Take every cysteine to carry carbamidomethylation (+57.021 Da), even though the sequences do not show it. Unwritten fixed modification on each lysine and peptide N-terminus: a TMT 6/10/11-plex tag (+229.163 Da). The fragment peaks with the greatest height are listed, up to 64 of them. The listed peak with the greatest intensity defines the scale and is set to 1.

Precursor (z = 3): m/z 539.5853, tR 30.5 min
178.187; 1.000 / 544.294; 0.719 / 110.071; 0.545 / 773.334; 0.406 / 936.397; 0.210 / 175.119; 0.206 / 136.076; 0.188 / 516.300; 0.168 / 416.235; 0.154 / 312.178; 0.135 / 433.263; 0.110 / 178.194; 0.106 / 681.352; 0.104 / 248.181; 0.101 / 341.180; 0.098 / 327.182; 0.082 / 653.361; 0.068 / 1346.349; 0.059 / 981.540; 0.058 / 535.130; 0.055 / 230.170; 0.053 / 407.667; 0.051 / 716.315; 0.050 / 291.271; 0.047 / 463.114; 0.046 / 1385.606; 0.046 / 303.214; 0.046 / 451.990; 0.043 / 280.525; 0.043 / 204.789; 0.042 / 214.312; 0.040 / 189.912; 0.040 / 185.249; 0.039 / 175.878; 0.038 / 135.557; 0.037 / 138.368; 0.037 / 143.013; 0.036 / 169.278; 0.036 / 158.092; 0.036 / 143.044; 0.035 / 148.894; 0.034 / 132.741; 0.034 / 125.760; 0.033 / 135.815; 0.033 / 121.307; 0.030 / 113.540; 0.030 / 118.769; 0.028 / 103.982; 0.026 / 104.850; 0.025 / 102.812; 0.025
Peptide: DAQHYGGW(diox)EHR 0.85
Elemental formula: C67[13C]4H98N21[15N]O22
Monoisotopic mass: 1615.7331 Da
Explained intensity: 55%
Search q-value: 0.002
Organism: Homo sapiens
Precursor neutral mass: 1615.734 Da
Annotation:
* 544.29 = b3
* 110.07 = Imm-H
* 773.33 = y6
* 936.40 = y7
* 175.12 = y1
* 136.08 = Imm-Y
* 516.30 = a3
* 416.24 = b2
* 312.18 = y2
* 681.35 = b4
* 341.18 = b4²⁺
* 653.36 = a4
* 230.17 = whole tag
* 716.32 = y5
* 158.09 = y1-NH3

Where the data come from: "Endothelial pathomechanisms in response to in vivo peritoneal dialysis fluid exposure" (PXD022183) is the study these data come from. Species: Homo sapiens. The proteins had been digested by trypsin. Which instrument and fragmentation? Q Exactive and HCD.